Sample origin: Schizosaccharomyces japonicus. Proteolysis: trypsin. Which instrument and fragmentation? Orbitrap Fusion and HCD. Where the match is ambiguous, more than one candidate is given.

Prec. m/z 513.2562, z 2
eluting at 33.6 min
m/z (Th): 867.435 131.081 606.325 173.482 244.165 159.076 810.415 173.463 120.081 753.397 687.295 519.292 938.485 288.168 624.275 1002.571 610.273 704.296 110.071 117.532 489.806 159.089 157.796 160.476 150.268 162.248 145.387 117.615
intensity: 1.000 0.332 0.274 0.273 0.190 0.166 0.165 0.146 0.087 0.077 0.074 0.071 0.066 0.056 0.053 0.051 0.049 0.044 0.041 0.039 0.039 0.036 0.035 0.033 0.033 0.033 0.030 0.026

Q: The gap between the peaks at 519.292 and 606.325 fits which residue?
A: Observed 87.033, residue mass 87.032, matched to serine (S).

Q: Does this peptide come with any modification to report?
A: No modification to report.

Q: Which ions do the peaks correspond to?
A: F immonium 120.08; a2+ 131.08; b2+ 159.08; y2+ 244.17; y5+ 519.29; y6+ 606.33; y7+ 753.40; y8+ 810.42; y9+ 867.44; y10+ 938.49

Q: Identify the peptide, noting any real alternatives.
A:
1) SAGGFSFGAPK	confident

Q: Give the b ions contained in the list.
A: b2.

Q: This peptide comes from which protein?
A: Nucleoporin Nup124 (nup124, B6K2T1), residues 691 to 701.

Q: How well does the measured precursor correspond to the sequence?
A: Expected m/z 513.2562; deviation +0.1 ppm.